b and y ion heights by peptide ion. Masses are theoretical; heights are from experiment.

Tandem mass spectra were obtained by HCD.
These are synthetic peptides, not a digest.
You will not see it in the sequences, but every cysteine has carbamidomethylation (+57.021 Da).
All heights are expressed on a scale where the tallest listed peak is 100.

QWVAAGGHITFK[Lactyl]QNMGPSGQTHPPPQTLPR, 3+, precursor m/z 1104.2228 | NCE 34
[
* 175.119 = 6% (y1)
* 272.172 = 8% (y2)
* 315.145 = 9% (b2)
* 404.737 = 7% (y7^2)
* 414.214 = 8% (b3)
* 453.264 = 11% (y8^2)
* 521.793 = 5% (y9^2)
* 711.415 = 7% (y6)
* 785.410 = 7% (y15^2)
* 807.390 = 5% (b8)
* 808.468 = 18% (y7)
* 905.520 = 100% (y8)
* 1042.579 = 10% (y9)
* 1143.627 = 5% (y10)
* 1168.590 = 4% (b11)
* 1196.097 = 5% (y21^2)
* 1378.190 = 4% (y25^2)
* 1449.227 = 4% (y27^2)
* 1498.762 = 4% (y28^2)
* 1512.792 = 5% (y14)
* 1569.813 = 7% (y15)
]

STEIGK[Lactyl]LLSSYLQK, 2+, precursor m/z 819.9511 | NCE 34
[
* 147.113 = 24% (y1)
* 189.087 = 30% (b2)
* 275.171 = 32% (y2)
* 318.130 = 73% (b3)
* 388.255 = 34% (y3)
* 431.214 = 11% (b4)
* 488.235 = 5% (b5)
* 501.279 = 2% (b9^2)
* 551.319 = 26% (y4)
* 638.351 = 40% (y5)
* 688.351 = 10% (b6)
* 725.383 = 87% (y6)
* 801.435 = 4% (b7)
* 838.467 = 80% (y7)
* 914.519 = 2% (b8)
* 951.551 = 87% (y8)
* 1151.667 = 20% (y9)
* 1208.688 = 100% (y10)
* 1321.773 = 22% (y11)
* 1450.815 = 5% (y12)
]

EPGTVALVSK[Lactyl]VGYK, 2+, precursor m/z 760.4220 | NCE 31
[
* 147.113 = 30% (y1)
* 227.103 = 3% (b2)
* 284.124 = 1% (b3)
* 310.176 = 5% (y2)
* 367.198 = 34% (y3)
* 385.172 = 15% (b4)
* 484.240 = 3% (b5)
* 555.277 = 4% (b6)
* 605.838 = 1% (b12^2)
* 666.382 = 16% (y5)
* 695.901 = 2% (y13^2)
* 753.414 = 56% (y6)
* 767.430 = 4% (b8)
* 852.483 = 46% (y7)
* 965.567 = 55% (y8)
* 1036.604 = 100% (y9)
* 1135.672 = 25% (y10)
* 1153.646 = 1% (b11)
* 1236.720 = 3% (y11)
* 1293.741 = 9% (y12)
]

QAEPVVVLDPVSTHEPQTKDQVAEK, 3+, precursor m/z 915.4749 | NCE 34
[
* 147.113 = 42% (y1)
* 200.103 = 6% (b2)
* 426.198 = 4% (b4)
* 446.261 = 12% (y4)
* 525.267 = 5% (b5)
* 572.304 = 4% (y10^2)
* 574.320 = 100% (y5)
* 624.335 = 25% (b6)
* 689.346 = 5% (y6)
* 723.404 = 10% (b7)
* 836.488 = 7% (b8)
* 1048.567 = 5% (b10)
]

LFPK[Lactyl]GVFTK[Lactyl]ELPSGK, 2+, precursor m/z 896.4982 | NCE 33
[
* 147.113 = 3% (y1)
* 204.134 = 11% (y2)
* 261.160 = 8% (b2)
* 291.166 = 11% (y3)
* 358.213 = 1% (b3)
* 388.219 = 100% (y4)
* 501.303 = 22% (y5)
* 558.329 = 1% (b4)
* 615.350 = 1% (b5)
* 630.346 = 10% (y6)
* 646.350 = 1% (b10^2)
* 714.419 = 2% (b6)
* 717.896 = 5% (y12^2)
* 766.422 = 89% (y13^2)
* 830.462 = 11% (y7)
* 839.956 = 4% (y14^2)
* 861.487 = 1% (b7)
* 931.509 = 16% (y8)
* 1078.578 = 35% (y9)
* 1162.651 = 1% (b9)
* 1177.646 = 8% (y10)
* 1234.668 = 55% (y11)
* 1291.693 = 1% (b10)
* 1404.777 = 1% (b11)
* 1434.784 = 11% (y12)
* 1531.837 = 25% (y13)
]

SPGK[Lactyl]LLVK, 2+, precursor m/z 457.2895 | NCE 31
[
* 147.113 = 51% (y1)
* 185.092 = 23% (b2)
* 221.618 = 1% (b4^2)
* 242.114 = 3% (b3)
* 246.181 = 12% (y2)
* 336.736 = 1% (y5^2)
* 359.265 = 15% (y3)
* 413.773 = 100% (y7^2)
* 442.230 = 8% (b4)
* 472.349 = 9% (y4)
* 555.314 = 7% (b5)
* 668.398 = 5% (b6)
* 672.465 = 6% (y5)
* 729.487 = 37% (y6)
* 767.466 = 2% (b7)
* 826.540 = 9% (y7)
]

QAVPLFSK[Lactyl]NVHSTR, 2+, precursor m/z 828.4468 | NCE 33
[
* 175.119 = 4% (y1)
* 200.103 = 27% (b2)
* 276.167 = 2% (y2)
* 299.171 = 30% (b3)
* 363.199 = 9% (y3)
* 396.224 = 1% (b4)
* 457.246 = 1% (y7^2)
* 500.258 = 10% (y4)
* 500.762 = 1% (y8^2)
* 574.296 = 7% (y9^2)
* 599.326 = 4% (y5)
* 630.838 = 3% (y10^2)
* 679.365 = 24% (y11^2)
* 713.369 = 9% (y6)
* 728.899 = 3% (y12^2)
* 913.485 = 7% (y7)
* 1000.517 = 25% (y8)
* 1147.585 = 27% (y9)
* 1260.670 = 8% (y10)
* 1357.722 = 100% (y11)
* 1456.791 = 4% (y12)
* 1527.828 = 1% (y13)
]

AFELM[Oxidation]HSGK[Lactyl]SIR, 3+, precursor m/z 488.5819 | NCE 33
[
* 175.119 = 29% (y1)
* 219.113 = 35% (b2)
* 288.203 = 6% (y2)
* 348.155 = 3% (b3)
* 360.206 = 1% (y6^2)
* 375.235 = 17% (y3)
* 428.735 = 56% (y7^2)
* 461.239 = 6% (b4)
* 502.253 = 27% (y8^2)
* 558.795 = 26% (y9^2)
* 575.351 = 6% (y4)
* 623.316 = 23% (y10^2)
* 632.373 = 45% (y5)
* 696.851 = 8% (y11^2)
* 719.405 = 100% (y6)
* 856.464 = 77% (y7)
* 1003.499 = 8% (y8)
]

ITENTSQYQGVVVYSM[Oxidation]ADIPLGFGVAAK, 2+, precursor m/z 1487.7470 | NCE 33
[
* 147.113 = 2% (y1)
* 218.150 = 4% (y2)
* 289.187 = 10% (y3)
* 388.255 = 3% (y4)
* 445.277 = 13% (y5)
* 559.272 = 3% (b5)
* 592.345 = 8% (y6)
* 646.304 = 4% (b6)
* 649.367 = 24% (y7)
* 762.451 = 4% (y8)
* 859.504 = 100% (y9)
* 972.588 = 13% (y10)
* 1158.652 = 5% (y12)
* 1392.719 = 8% (y14)
* 1555.782 = 7% (y15)
* 1654.851 = 5% (y16)
* 1753.919 = 3% (y17)
]

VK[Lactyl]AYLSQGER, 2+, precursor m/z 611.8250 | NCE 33
[
* 175.119 = 7% (y1)
* 300.192 = 29% (b2)
* 304.162 = 1% (y2)
* 361.183 = 3% (y3)
* 371.229 = 16% (b3)
* 489.242 = 3% (y4)
* 534.292 = 2% (b4)
* 562.291 = 2% (y9^2)
* 576.274 = 18% (y5)
* 689.358 = 19% (y6)
* 852.421 = 39% (y7)
* 923.458 = 100% (y8)
* 1123.574 = 8% (y9)
]